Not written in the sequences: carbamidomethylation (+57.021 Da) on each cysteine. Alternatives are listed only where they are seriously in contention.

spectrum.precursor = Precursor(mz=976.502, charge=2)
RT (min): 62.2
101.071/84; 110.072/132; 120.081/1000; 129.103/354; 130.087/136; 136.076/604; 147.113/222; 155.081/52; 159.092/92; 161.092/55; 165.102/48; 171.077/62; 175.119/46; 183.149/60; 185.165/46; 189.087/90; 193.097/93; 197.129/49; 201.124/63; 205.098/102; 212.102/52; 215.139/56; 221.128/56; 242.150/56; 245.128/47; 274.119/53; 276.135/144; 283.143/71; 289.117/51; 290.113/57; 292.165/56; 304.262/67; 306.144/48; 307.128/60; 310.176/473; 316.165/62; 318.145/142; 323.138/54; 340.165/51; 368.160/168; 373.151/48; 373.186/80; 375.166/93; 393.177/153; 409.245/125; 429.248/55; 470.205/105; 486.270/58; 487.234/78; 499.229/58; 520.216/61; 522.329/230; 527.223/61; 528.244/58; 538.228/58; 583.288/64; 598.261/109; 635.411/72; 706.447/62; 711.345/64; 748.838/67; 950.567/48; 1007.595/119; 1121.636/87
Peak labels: 101.071 = imm Q, 120.081 = imm F, 129.103 = y1-H2O, 130.087 = y1-NH3, 136.076 = imm Y, 147.113 = y1, 155.081 = internal-GP, 161.092 = a2, 171.077 = b2-H2O, 189.087 = b2, 205.098 = internal-FG, 245.128 = internal-PF, 276.135 = internal-FQ, 292.165 = y2-H2O, 306.144 = internal-TFG, 310.176 = y2, 316.165 = internal-PFA, 318.145 = b3-H2O, 368.160 = internal-FGY, 373.186 = internal-GPFA, 375.166 = b4-H2O, 393.177 = b4, 409.245 = y3, 429.248 = internal-PFAI, 522.329 = y4, 538.228 = b5-H2O, 635.411 = y5, 706.447 = y6, 950.567 = y8, 1007.595 = y9, 1121.636 = y10
Call: STFGYFQNGPFAILVYK
ID confidence: high
Formula: C96H134N20O24; Calculated monoisotopic mass: 1950.9880 Da; Bonds covered: 11 of 16; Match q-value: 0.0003; Order not fixed by the main ion series: S1-T2, F3-G4, Y5-Q7, P10-F11

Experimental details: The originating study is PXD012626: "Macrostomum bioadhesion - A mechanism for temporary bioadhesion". Organism: Macrostomum lignano. Sample details: strain: DV1. The peptides come from proteins digested with trypsin. Data were collected with HCD fragmentation on Q Exactive.